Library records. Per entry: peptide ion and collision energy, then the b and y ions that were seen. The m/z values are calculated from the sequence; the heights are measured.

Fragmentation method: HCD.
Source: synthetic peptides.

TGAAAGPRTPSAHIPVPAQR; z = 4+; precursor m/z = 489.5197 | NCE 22
m/z:159.076 intensity:293 ann:b2+
m/z:175.119 intensity:16 ann:y1+
m/z:230.114 intensity:132 ann:b3+
m/z:236.137 intensity:36 ann:y4++
m/z:301.151 intensity:44 ann:b4+
m/z:334.198 intensity:357 ann:y6++
m/z:372.188 intensity:31 ann:b5+
m/z:390.740 intensity:58 ann:y7++
m/z:392.535 intensity:417 ann:b13+++
m/z:429.209 intensity:12 ann:b6+
m/z:430.230 intensity:571 ann:b14+++
m/z:462.581 intensity:28 ann:b15+++
m/z:471.267 intensity:262 ann:y4+
m/z:495.604 intensity:72 ann:b16+++
m/z:509.623 intensity:16 ann:y14+++
m/z:519.770 intensity:28 ann:b12++
m/z:528.630 intensity:93 ann:y15+++
m/z:552.309 intensity:217 ann:y16+++
m/z:575.988 intensity:354 ann:y17+++
m/z:588.299 intensity:520 ann:b13++
m/z:594.320 intensity:166 ann:b19+++
m/z:599.667 intensity:627 ann:y18+++
m/z:618.675 intensity:571 ann:y19+++
m/z:644.841 intensity:184 ann:b14++
m/z:667.389 intensity:1000 ann:y6+
m/z:780.473 intensity:21 ann:y7+
m/z:1038.533 intensity:30 ann:b12+

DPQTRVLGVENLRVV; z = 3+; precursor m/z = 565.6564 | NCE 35
m/z:118.086 intensity:210 ann:y1+
m/z:213.087 intensity:154 ann:b2+
m/z:217.155 intensity:43 ann:y2+
m/z:299.651 intensity:197 ann:b5++
m/z:341.146 intensity:46 ann:b3+
m/z:349.185 intensity:80 ann:b6++
m/z:373.256 intensity:186 ann:y3+
m/z:434.238 intensity:69 ann:b8++
m/z:486.340 intensity:229 ann:y4+
m/z:598.294 intensity:146 ann:b5+
m/z:600.383 intensity:726 ann:y5+
m/z:627.388 intensity:141 ann:y11++
m/z:677.912 intensity:781 ann:y12++
m/z:697.363 intensity:199 ann:b6+
m/z:729.425 intensity:941 ann:y6+
m/z:741.941 intensity:1000 ann:y13++
m/z:789.442 intensity:62 ann:b14++
m/z:810.447 intensity:63 ann:b7+
m/z:828.494 intensity:117 ann:y7+
m/z:867.468 intensity:411 ann:b8+
m/z:885.515 intensity:616 ann:y8+
m/z:966.537 intensity:101 ann:b9+
m/z:998.599 intensity:133 ann:y9+

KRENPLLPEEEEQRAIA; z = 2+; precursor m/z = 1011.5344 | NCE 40
m/z:203.139 intensity:37 ann:y2+
m/z:285.203 intensity:347 ann:b2+
m/z:414.246 intensity:179 ann:b3+
m/z:430.277 intensity:147 ann:y4+
m/z:528.289 intensity:499 ann:b4+
m/z:558.336 intensity:762 ann:y5+
m/z:603.828 intensity:19 ann:b10++
m/z:625.342 intensity:86 ann:b5+
m/z:668.349 intensity:31 ann:b11++
m/z:687.378 intensity:232 ann:y6+
m/z:732.870 intensity:30 ann:b12++
m/z:738.426 intensity:342 ann:b6+
m/z:796.899 intensity:33 ann:b13++
m/z:816.421 intensity:265 ann:y7+
m/z:851.510 intensity:1000 ann:b7+
m/z:874.950 intensity:302 ann:b14++
m/z:910.469 intensity:64 ann:b15++
m/z:945.464 intensity:249 ann:y8+
m/z:947.487 intensity:72 ann:y16++
m/z:948.562 intensity:25 ann:b8+
m/z:967.010 intensity:47 ann:b16++
m/z:1074.506 intensity:51 ann:y9+
m/z:1077.605 intensity:172 ann:b9+
m/z:1171.559 intensity:901 ann:y10+
m/z:1206.648 intensity:96 ann:b10+
m/z:1284.643 intensity:168 ann:y11+
m/z:1335.690 intensity:71 ann:b11+
m/z:1397.727 intensity:44 ann:y12+
m/z:1464.733 intensity:55 ann:b12+
m/z:1494.780 intensity:88 ann:y13+